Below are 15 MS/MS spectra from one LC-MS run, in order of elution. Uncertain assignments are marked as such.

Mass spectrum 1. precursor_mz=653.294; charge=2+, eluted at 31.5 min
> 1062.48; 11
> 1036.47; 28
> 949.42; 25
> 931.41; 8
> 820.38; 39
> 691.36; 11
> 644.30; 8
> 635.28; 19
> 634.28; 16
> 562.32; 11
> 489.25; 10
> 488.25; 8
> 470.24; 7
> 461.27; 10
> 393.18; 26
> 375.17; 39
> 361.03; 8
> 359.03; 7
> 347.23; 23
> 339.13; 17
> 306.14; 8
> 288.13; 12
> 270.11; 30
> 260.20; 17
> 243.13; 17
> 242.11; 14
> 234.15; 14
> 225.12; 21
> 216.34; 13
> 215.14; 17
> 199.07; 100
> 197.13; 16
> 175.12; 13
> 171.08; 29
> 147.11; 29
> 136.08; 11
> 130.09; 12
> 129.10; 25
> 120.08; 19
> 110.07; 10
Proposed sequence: [Delta:H(2)C(2)]-DGASEEETNLSK, probability 85%
Backbone bonds with an ion: 8 of 11; Source protein: Carboxylesterase 1D (Ces1d, Q8VCT4)
Labelled peaks:
- y1-H2O, 129.10
- y1-NH3, 130.09
- y1, 147.11
- a2, 171.08
- b2, 199.07
- y2, 234.15
- a3, 242.11
- b3, 270.11
- b4-H2O, 339.13
- y3, 347.23
- y4, 461.27
- y5, 562.32
- y6, 691.36
- y9, 1036.47

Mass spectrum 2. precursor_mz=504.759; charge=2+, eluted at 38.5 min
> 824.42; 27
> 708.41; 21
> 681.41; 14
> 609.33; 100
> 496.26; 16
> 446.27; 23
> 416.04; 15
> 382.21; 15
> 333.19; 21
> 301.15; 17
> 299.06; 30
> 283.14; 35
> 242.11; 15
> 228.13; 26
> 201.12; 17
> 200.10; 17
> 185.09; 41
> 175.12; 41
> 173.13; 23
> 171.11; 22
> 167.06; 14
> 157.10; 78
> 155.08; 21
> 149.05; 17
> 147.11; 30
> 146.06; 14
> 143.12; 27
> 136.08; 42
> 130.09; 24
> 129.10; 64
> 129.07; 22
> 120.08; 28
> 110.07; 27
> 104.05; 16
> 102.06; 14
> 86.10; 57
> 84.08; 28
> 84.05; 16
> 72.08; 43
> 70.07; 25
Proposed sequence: [Delta:H(2)C(2)]-SAGSALYASR, probability 80%
Labelled peaks:
- imm. L/I, 86.10
- imm. Y, 136.08
- a2, 157.10
- y1, 175.12
- b2, 185.09
- b3, 242.11
- y3, 333.19
- y4, 496.26
- y5, 609.33
- y8, 824.42

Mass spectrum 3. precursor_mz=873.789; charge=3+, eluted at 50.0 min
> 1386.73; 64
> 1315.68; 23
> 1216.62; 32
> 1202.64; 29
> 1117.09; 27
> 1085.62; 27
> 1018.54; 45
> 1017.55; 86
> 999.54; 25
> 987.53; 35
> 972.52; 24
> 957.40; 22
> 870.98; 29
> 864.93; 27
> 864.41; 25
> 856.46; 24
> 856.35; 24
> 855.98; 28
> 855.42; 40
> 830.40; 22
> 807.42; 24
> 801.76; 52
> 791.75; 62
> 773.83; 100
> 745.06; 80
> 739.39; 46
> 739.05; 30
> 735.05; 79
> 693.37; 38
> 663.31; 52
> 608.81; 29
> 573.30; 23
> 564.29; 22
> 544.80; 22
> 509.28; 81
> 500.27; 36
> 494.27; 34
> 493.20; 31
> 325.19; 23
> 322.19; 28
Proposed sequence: no confident match

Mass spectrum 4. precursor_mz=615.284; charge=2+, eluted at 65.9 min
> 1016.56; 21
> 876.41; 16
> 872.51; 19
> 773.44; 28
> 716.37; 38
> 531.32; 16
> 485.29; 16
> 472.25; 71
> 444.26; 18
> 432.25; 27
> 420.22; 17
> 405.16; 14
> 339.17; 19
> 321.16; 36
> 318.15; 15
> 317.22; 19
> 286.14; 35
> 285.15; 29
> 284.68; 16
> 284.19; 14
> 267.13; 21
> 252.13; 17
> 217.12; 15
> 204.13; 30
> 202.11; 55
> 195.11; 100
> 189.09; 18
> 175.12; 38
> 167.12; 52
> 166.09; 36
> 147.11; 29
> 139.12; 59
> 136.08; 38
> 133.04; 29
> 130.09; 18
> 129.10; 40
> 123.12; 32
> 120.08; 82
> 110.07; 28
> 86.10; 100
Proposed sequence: DRTVPFC[Carbamidomethyl]STF, probability 99%
Backbone bonds with an ion: 6 of 9; Source protein: Transketolase (Tkt, P40142); Peptide ends: one end was not made by the enzyme
Labelled peaks:
- imm. F, 120.08
- imm. C(cam), 133.04
- y1, 166.09
- y2, 267.13
- b5^2, 285.15
- internal PFC[Carbamidomethyl], 405.16
- a4, 444.26
- b4, 472.25
- b6, 716.37
- b7, 876.41

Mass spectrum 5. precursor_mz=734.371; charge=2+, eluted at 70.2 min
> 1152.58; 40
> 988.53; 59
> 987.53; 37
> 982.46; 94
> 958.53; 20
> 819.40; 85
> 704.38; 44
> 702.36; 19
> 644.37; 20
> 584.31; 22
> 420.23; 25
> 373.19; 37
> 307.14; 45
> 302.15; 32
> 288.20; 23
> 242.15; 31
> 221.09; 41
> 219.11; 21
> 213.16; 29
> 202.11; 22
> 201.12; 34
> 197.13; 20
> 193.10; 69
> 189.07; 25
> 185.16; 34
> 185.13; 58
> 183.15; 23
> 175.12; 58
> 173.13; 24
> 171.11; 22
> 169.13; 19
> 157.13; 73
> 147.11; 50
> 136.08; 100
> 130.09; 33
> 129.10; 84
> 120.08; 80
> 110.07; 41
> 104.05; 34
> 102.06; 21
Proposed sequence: ALMGLYN[Deamidated]GQVLC[Carbamidomethyl]K, probability 99%
Backbone bonds with an ion: 9 of 12; Source protein: Trifunctional enzyme subunit alpha, mitochondrial (Hadha, Q8BMS1)
Labelled peaks:
- imm. M, 104.05
- y1-H2O, 129.10
- y1-NH3, 130.09
- imm. Y, 136.08
- y1, 147.11
- a2, 157.13
- internal GL, 171.11
- b2, 185.13
- internal VL-CO, 185.16
- internal MG, 189.07
- internal VL, 213.16
- internal LMG, 302.15
- y2, 307.14
- b4, 373.19
- y3, 420.23
- y6, 704.38
- y7, 819.40
- y8, 982.46
- y10, 1152.58

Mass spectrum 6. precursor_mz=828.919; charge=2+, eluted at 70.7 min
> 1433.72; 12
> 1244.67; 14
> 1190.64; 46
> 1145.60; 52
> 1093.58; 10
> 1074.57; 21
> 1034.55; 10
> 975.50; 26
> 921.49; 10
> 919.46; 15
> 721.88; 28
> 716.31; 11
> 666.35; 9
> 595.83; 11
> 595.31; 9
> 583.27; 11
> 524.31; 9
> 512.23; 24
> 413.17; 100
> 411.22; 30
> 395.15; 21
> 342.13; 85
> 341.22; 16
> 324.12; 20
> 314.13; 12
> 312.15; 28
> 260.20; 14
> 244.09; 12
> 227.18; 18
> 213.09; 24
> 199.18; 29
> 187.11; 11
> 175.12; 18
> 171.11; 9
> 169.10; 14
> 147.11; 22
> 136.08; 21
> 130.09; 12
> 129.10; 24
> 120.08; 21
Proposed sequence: [Delta:H(2)C(2)]-EGEAVAVDEETAAVLK, probability 90%
Backbone bonds with an ion: 8 of 15; Source protein: Arsenite methyltransferase (As3mt, Q91WU5)
Labelled peaks:
- y1-H2O, 129.10
- y1-NH3, 130.09
- y1, 147.11
- internal AV, 171.11
- b2, 213.09
- y2, 260.20
- a3, 314.13
- b3-H2O, 324.12
- internal AVAV, 341.22
- b3, 342.13
- b4-H2O, 395.15
- b4, 413.17
- b5, 512.23
- b6, 583.27
- y9, 975.50
- y10, 1074.57
- y11, 1145.60
- y12, 1244.67

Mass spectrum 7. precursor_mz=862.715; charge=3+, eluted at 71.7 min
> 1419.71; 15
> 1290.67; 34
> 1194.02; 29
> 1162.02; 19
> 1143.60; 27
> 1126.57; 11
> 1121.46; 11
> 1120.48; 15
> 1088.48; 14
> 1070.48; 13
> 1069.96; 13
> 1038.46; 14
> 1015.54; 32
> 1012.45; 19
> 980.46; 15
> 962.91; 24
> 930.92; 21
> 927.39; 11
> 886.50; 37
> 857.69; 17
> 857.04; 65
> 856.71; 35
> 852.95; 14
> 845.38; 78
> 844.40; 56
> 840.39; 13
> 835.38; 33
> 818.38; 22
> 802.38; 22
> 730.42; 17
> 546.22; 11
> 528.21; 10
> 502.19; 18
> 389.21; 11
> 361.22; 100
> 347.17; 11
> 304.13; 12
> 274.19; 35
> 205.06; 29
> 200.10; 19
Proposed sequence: not identified

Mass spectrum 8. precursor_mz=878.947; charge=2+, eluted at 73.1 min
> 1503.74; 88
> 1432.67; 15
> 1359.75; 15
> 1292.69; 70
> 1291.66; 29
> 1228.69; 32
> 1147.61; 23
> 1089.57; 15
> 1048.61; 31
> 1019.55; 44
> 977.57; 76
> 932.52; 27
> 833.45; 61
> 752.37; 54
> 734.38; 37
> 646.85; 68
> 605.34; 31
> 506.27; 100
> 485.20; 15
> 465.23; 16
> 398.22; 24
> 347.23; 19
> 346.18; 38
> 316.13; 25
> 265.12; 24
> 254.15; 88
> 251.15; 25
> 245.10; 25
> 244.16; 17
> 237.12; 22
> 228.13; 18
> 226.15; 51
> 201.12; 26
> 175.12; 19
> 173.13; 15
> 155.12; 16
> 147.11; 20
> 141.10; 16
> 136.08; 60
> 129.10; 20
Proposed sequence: [Delta:H(2)C(2)]-INPDGSQSVVEVPYAR, probability 65%
Labelled peaks:
- imm. Y, 136.08
- y1, 175.12
- a2, 226.15
- b2-NH3, 237.12
- b2, 254.15
- internal PDGSQ, 485.20
- y4, 506.27
- y5, 605.34
- y6, 734.38
- y14^2, 752.37
- y7, 833.45
- y8, 932.52
- y9, 1019.55
- y10, 1147.61
- y12, 1291.66
- y14, 1503.74

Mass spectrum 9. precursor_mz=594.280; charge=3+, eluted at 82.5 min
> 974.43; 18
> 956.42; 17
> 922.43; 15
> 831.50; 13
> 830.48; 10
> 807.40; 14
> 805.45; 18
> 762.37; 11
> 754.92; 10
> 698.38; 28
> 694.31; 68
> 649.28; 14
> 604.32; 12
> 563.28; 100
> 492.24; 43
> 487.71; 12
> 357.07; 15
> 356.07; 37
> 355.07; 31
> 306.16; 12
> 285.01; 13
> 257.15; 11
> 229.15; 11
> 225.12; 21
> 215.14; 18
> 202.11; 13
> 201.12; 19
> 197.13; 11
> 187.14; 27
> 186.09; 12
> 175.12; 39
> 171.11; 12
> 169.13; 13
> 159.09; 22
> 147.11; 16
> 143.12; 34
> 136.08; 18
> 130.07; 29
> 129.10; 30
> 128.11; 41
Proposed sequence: [Acetyl]-LSEKETEDLMAWMR, probability 90%
Backbone bonds with an ion: 7 of 13; Source protein: Heat shock protein 75 kDa, mitochondrial (Trap1, Q9CQN1)
Labelled peaks:
- a1, 128.11
- imm. W, 159.09
- y1, 175.12
- a2, 215.14
- b2-H2O, 225.12
- y2, 306.16
- b8^2, 487.71
- y3, 492.24
- y4, 563.28
- y5, 694.31
- y6, 807.40
- y7, 922.43
- b8-H2O, 956.42
- b8, 974.43

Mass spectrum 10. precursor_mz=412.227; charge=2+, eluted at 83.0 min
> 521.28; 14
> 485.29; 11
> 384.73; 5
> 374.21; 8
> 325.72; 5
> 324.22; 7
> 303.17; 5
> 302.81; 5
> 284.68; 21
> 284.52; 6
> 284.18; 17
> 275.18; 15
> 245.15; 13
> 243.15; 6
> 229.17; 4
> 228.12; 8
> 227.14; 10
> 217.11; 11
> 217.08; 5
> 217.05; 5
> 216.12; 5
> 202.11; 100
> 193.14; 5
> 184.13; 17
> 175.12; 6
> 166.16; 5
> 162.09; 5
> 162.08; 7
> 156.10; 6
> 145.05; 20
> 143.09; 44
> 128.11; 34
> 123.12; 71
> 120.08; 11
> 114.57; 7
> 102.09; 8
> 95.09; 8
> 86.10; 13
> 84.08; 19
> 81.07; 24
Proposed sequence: [Acetyl]-LFFAGAR, probability 70%
Labelled peaks:
- imm. L/I, 86.10
- imm. F, 120.08
- a1, 128.11
- b1, 156.10
- y1, 175.12
- a2, 275.18
- b2, 303.17
- y4, 374.21
- b4, 521.28

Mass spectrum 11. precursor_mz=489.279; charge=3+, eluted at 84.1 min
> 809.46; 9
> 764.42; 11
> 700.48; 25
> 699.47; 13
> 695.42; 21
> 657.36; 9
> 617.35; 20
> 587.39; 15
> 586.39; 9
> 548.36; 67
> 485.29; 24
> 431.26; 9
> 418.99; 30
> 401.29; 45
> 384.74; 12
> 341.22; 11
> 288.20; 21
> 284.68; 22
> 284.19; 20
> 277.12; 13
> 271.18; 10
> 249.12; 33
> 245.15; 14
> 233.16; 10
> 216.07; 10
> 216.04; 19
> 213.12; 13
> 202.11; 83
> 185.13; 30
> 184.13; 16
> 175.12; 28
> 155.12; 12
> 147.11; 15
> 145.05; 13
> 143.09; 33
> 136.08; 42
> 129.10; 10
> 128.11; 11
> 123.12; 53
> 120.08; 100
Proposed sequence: [Delta:H(2)C(2)]-IKYPENFFLLR, probability 85%
Backbone bonds with an ion: 7 of 10
Labelled peaks:
- imm. F, 120.08
- imm. Y, 136.08
- y1, 175.12
- y2-NH3, 271.18
- y2, 288.20
- y3, 401.29
- b3, 431.26
- y4, 548.36
- b5, 657.36
- y5, 695.42
- y6, 809.46

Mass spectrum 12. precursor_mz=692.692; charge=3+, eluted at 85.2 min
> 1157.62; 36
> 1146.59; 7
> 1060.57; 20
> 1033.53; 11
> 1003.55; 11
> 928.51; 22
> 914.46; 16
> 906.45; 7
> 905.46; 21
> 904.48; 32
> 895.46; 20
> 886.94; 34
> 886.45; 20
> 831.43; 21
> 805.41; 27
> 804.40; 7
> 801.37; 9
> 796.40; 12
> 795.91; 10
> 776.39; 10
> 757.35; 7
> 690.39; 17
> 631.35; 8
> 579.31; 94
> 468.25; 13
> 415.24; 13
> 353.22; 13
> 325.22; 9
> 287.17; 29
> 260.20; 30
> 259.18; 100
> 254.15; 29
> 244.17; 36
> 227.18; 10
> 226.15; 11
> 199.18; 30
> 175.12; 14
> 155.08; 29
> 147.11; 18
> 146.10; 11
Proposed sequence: [Delta:H(2)C(2)]-FLQASEDLLKEHYTDLK, probability 85%
Backbone bonds with an ion: 7 of 16
Labelled peaks:
- a1, 146.10
- y1, 147.11
- a2, 259.18
- y2, 260.20
- b2, 287.17
- b3, 415.24
- y6, 776.39
- y13^2, 795.91
- y13^2 13C, 796.40
- y14^2, 831.43
- y15-H2O^2, 886.45
- y15-NH3^2, 886.94
- y15^2, 895.46
- y8, 1033.53

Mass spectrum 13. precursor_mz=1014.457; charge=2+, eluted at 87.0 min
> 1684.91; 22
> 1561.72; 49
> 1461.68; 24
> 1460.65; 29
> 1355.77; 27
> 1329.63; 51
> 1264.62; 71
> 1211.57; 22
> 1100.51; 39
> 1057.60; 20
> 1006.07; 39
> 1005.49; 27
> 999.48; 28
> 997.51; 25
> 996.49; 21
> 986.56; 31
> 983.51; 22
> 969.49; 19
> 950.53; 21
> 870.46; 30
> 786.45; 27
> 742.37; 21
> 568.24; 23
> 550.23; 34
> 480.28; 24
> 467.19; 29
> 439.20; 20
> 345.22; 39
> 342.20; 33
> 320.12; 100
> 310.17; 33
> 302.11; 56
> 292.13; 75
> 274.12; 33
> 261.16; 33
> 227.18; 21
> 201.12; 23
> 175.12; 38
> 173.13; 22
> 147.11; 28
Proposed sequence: [Acetyl]-NYFTMTQTEQFDAVYK, probability 85%
Backbone bonds with an ion: 10 of 15; Source protein: Sulfotransferase 1B1 (Sult1b1, Q9QWG7)
Labelled peaks:
- y1, 147.11
- a2, 292.13
- b2-H2O, 302.11
- y2, 310.17
- b2, 320.12
- a3, 439.20
- b3, 467.19
- y4, 480.28
- b4-H2O, 550.23
- b4, 568.24
- y6, 742.37
- y8, 999.48
- y9, 1100.51
- y10-NH3, 1211.57
- y11, 1329.63
- y12, 1460.65
- y13, 1561.72

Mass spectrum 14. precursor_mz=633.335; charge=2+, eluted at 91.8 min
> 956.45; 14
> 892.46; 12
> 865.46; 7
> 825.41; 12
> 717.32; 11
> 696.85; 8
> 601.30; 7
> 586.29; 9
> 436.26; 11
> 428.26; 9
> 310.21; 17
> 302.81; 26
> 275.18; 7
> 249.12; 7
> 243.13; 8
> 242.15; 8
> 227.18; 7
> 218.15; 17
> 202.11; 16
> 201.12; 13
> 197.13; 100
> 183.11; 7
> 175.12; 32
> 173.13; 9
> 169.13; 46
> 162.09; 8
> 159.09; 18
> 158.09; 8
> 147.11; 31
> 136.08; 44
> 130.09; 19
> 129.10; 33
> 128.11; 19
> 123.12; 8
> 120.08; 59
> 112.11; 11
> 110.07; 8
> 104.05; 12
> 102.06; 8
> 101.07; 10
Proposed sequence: [Delta:H(2)C(2)]-LGLMEM[Oxidation]IAFAK, probability 70%; or [Delta:H(2)C(2)]-LGLM[Oxidation]EMIAFAK, probability 15%
Labelled peaks under the best match:
- imm. E, 102.06
- imm. M, 104.05
- a1, 112.11
- imm. F, 120.08
- y1-H2O, 129.10
- y1-NH3, 130.09
- y1, 147.11
- a2, 169.13
- b2, 197.13
- y2-NH3, 201.12
- y2, 218.15
- y5^2, 275.18
- b3, 310.21
- y4, 436.26
- b6, 717.32
- y7, 825.41
- y8, 956.45

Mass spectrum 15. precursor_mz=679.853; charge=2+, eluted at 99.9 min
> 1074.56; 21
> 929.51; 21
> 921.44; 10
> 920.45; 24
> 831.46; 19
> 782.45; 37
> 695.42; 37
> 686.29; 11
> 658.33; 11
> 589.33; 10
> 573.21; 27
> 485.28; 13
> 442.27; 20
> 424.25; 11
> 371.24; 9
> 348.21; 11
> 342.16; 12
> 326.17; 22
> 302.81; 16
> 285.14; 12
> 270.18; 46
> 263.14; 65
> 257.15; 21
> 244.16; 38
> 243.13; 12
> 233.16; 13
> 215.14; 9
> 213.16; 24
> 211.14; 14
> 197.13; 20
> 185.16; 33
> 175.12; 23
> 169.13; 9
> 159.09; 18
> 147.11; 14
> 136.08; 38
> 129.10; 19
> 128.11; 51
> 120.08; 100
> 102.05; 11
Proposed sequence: [Acetyl]-LEGWELFPTPK, probability 85%
Backbone bonds with an ion: 7 of 10; Source protein: NADH dehydrogenase [ubiquinone] 1 alpha subcomplex subunit 11 (Ndufa11, Q9D8B4)
Labelled peaks:
- imm. E, 102.05
- imm. F, 120.08
- a1, 128.11
- y1-H2O, 129.10
- y1, 147.11
- imm. W, 159.09
- y2, 244.16
- a2, 257.15
- b2, 285.14
- b3, 342.16
- y4-H2O, 424.25
- y4, 442.27
- y5, 589.33
- y7, 831.46
- y9, 1074.56

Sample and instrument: Organism of origin: Mus musculus. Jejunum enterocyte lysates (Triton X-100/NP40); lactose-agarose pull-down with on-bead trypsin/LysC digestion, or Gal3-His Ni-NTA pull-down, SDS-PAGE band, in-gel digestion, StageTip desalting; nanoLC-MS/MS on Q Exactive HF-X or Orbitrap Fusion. Sample details: strain: C57BL/6; material: jejunum enterocytes. Proteins were subjected to digestion with trypsin. Fragmentation: HCD.